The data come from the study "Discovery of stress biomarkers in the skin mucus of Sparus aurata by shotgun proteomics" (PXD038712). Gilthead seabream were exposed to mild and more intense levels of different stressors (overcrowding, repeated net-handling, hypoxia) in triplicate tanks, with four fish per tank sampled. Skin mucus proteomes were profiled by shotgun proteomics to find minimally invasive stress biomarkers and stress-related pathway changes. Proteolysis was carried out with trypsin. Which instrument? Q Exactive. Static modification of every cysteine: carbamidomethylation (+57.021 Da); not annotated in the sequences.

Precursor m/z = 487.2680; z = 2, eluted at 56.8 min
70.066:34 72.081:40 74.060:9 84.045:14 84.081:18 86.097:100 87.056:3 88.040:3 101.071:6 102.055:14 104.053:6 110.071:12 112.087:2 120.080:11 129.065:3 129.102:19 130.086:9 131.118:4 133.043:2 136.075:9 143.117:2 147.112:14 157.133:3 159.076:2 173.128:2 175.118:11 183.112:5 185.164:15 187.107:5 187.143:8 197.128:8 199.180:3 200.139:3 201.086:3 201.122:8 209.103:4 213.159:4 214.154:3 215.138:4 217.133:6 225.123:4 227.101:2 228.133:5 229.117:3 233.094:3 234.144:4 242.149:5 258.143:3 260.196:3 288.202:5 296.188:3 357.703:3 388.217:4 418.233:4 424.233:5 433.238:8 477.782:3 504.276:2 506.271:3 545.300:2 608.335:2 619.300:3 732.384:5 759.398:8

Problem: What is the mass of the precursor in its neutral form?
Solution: The value is 972.521 Da, the product of (m/z − 1.00728) and 2.

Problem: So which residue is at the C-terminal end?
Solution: R = arginine.

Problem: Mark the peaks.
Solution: y1 175.12, y2 288.20, y4 504.28, y5 619.30, y6 732.38, b2 242.15, b2-NH3 225.12, a2 214.15, imm E-H2O 84.05, imm L/I 86.10, imm D 88.04, imm Q 101.07, imm E 102.06, imm R-NH3 112.09

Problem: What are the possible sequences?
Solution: {"IQLDSELR": "95%"}

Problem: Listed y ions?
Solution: y1, y2, y4, y5 and y6.

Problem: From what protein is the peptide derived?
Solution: Envoplakin-like (LOC115575925, A0A671TZM8), residues 1112 to 1119.

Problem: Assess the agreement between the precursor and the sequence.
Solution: theoretical_mz=487.2693; error=-2.6 ppm.

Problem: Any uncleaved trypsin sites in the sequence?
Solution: No, none.